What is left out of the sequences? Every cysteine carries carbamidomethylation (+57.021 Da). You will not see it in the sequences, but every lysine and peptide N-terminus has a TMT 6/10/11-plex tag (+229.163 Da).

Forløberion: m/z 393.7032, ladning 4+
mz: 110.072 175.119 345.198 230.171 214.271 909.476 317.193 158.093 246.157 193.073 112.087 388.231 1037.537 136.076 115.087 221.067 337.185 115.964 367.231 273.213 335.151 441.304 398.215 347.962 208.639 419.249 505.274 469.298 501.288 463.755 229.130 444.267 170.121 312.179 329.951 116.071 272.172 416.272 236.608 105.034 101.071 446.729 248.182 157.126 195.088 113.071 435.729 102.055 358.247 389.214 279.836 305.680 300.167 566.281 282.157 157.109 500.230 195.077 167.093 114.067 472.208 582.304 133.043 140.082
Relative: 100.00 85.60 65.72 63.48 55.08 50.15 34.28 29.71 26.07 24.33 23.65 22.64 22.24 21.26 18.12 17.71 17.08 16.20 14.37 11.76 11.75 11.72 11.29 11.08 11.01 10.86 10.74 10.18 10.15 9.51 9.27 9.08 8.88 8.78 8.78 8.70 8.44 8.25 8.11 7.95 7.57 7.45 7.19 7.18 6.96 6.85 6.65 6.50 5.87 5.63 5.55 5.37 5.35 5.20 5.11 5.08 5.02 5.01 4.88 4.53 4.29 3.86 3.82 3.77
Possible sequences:
1. DVGHRDQM(+15.99)AAAR: firm, 99%
Mods: oxidation on M8
Elemental formula: C60[13C]4H107N22[15N]O21S
Monoisotopic mass: 1570.7837 Da
Precursor mass error: -0.0 ppm
Bond coverage: 9 of 11
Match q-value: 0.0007
Organism: Homo sapiens
Order taken from the database: H4-D6
Labelled peaks:
175.119,y1
246.157,y2
317.193,y3
388.231,y4
345.198,b1
444.267,b2
501.288,b3
909.476,b6
1037.537,b7
157.109,y1-H2O
158.093,y1-NH3
229.130,y2-NH3
300.167,y3-NH3
389.214,b5-NH3^2
446.729,b6-NH3^2
416.272,a2
167.093,internal GH-CO
195.088,internal GH
101.071,Q immonium
110.072,H immonium
112.087,R-NH3 immonium
230.171,tag ion

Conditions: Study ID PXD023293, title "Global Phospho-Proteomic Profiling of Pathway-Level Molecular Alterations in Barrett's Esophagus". The sample comes from Homo sapiens. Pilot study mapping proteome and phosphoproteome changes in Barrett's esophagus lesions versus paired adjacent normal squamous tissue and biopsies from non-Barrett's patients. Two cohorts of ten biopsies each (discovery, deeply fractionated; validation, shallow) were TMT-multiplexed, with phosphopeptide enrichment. Recorded for this sample: material: esophageal biopsy; multiplexed: Barrett's esophagus, paired adjacent normal and non-Barrett's control biopsies. Digestion of the proteins employed trypsin. Data were collected on Q Exactive HF-X. These are deconvoluted peaks, so an ion of higher charge, the precursor included, can appear at its 1+ m/z.